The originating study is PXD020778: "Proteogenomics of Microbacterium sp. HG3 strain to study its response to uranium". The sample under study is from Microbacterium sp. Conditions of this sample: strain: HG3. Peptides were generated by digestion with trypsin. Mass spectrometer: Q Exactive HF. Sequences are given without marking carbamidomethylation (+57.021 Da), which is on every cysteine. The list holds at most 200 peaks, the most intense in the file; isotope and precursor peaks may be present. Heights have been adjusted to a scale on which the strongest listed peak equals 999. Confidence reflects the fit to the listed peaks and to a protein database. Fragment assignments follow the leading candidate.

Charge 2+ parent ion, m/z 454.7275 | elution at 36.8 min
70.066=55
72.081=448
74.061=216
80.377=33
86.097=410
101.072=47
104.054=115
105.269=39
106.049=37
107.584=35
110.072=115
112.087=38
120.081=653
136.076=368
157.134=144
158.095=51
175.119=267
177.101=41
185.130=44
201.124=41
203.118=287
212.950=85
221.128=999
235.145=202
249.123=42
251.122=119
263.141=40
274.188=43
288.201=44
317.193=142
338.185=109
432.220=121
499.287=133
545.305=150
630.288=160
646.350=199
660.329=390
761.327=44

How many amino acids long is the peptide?
8 residues long.

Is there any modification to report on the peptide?
The answer is no.

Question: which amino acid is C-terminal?
R, arginine.

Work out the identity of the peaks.
y1 (175.119) | y3 (317.193) | y4 (432.220) | y5 (545.305) | y6 (660.329) | b2 (249.123) | y1-NH3 (158.095) | a1 (74.061) | a2 (221.128) | Imm-L/I (86.097) | Imm-R-NH3 (112.087) | Imm-F (120.081)

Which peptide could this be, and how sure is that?
1) TFDIDAAR (confidence 0.99)

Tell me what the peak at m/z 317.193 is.
The peak at m/z 317.193 belongs to y3, i.e. the last 3 residues (AAR), charge 1+.